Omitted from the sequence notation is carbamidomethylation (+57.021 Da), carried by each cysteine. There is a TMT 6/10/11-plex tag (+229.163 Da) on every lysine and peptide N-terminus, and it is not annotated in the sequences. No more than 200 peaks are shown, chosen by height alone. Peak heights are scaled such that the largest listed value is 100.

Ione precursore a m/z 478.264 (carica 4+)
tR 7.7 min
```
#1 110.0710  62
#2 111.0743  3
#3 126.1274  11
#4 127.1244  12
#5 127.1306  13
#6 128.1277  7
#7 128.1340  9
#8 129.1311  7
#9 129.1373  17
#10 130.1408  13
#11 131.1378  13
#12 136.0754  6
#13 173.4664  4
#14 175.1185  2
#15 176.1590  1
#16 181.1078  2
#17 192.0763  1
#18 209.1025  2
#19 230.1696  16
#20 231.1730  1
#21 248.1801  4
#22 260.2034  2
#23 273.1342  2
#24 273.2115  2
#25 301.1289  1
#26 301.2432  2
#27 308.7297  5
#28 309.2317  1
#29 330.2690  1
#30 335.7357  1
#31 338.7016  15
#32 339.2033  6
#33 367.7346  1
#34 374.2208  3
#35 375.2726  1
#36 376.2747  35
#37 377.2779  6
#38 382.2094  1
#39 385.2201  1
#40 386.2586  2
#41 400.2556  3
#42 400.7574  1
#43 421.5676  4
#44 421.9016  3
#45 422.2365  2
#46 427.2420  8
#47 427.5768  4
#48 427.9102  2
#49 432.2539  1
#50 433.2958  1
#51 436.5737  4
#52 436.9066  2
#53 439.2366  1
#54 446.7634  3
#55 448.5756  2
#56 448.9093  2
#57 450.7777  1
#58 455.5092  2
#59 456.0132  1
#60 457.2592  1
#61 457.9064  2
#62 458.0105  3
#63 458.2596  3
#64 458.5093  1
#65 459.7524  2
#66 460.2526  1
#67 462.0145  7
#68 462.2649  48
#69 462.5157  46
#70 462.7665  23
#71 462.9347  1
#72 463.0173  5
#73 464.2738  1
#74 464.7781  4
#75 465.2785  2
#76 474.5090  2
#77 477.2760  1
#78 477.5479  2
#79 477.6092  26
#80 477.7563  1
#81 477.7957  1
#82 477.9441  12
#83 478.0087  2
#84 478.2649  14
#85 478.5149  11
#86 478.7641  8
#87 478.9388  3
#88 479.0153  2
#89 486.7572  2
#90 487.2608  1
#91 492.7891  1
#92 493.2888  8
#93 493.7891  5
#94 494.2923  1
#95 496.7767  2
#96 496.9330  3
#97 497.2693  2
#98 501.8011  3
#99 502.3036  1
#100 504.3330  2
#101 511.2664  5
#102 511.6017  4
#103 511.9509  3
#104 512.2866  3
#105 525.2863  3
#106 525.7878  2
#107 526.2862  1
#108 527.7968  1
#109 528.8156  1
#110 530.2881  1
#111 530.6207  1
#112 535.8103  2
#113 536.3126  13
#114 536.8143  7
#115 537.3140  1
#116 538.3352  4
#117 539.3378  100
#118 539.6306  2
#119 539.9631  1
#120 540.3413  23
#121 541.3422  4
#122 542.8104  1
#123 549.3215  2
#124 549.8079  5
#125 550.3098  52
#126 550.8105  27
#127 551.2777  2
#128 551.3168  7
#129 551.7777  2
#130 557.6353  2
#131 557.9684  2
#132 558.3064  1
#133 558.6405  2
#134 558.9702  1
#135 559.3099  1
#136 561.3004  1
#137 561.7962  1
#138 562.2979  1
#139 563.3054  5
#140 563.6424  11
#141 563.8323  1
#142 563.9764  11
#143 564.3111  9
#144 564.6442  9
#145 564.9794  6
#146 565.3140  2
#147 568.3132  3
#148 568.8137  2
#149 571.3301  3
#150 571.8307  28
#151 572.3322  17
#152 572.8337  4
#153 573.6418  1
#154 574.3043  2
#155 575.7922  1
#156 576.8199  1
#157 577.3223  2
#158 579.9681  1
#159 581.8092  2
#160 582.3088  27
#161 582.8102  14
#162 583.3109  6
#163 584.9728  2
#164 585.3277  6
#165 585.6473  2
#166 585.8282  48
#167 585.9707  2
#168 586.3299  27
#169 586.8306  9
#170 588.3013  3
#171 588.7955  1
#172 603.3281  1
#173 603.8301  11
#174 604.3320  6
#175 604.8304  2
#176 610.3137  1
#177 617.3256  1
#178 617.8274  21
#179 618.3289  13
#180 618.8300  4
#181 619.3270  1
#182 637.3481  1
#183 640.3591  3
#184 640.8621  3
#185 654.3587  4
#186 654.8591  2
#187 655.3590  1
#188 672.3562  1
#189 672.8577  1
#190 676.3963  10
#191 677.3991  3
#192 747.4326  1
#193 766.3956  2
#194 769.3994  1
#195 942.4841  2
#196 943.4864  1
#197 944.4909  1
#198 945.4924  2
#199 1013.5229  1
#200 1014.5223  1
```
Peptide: M(ox)KEEGNAHYK (prob. 99%)
Molecular formula: C75[13C]12H139N18[15N]3O24S
Monoisotopic mass: 1909.0336 Da
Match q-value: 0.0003
From protein: J domain-containing protein (CTHT_0070140, G0SHI5)
Location: 619-628
Precursor neutral mass: 1909.027 Da
Residues the ladder does not order: none
Annotation: 539.3378 is y2, 110.0710 is imm. H, 462.2649 is precursor-CH4SO++++, 462.5157 is precursor-CH4SO++++ isotope, 376.2747 is y1, 582.3088 is b6++, 462.7665 is precursor-CH4SO++++ 2nd isotope, 540.3413 is y2 isotope, 617.8274 is b7++, 129.1373 is tag reporter, 230.1696 is whole tag, 338.7016 is y3++, 478.2649 is precursor++++, 582.8102 is b6++ isotope, 127.1306 is tag reporter, 131.1378 is tag reporter, 618.3289 is b7++ isotope, 130.1408 is tag reporter, 127.1244 is tag reporter, 126.1274 is tag reporter, 478.5149 is precursor++++ isotope, 676.3963 is y3, 128.1340 is tag reporter, 478.7641 is precursor++++ 2nd isotope, 128.1277 is tag reporter, 129.1311 is tag reporter, 136.0754 is imm. Y, 377.2779 is y1 isotope, 339.2033 is y3++ isotope, 583.3109 is b6++ 2nd isotope, 463.0173 is precursor-CH4SO++++ 3rd isotope, 618.8300 is b7++ 2nd isotope, 541.3422 is y2 2nd isotope, 111.0743 is imm. H isotope, 512.2866 is y9+++ isotope, 677.3991 is y3 isotope, 511.9509 is y9+++, 525.2863 is b5++, 374.2208 is y4++, 479.0153 is precursor++++ 3rd isotope, 459.7524 is y6++, 496.7767 is b4++, 457.9064 is b8+++, 525.7878 is b5++ isotope, 432.2539 is b3++, 460.2526 is y6++ isotope, 747.4326 is y4, 526.2862 is b5++ 2nd isotope, 231.1730 is whole tag isotope, 637.3481 is precursor+++, 367.7346 is b2++, 619.3270 is b7++ 3rd isotope, 588.7955 is y8++

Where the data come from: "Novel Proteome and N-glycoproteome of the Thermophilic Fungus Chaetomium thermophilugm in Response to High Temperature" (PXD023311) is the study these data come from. The material is from Thermochaetoides thermophila. Conditions of this sample: strain: CGMCC 3.17990; material: mycelium; medium: CCM medium; time: 3 days growth; temperature: 30, 50 and 55 °C mixed in one TMT set; fraction: 17. The peptides come from proteins digested with trypsin. For these measurements the instrument was Q Exactive Plus and fragmentation was done by HCD.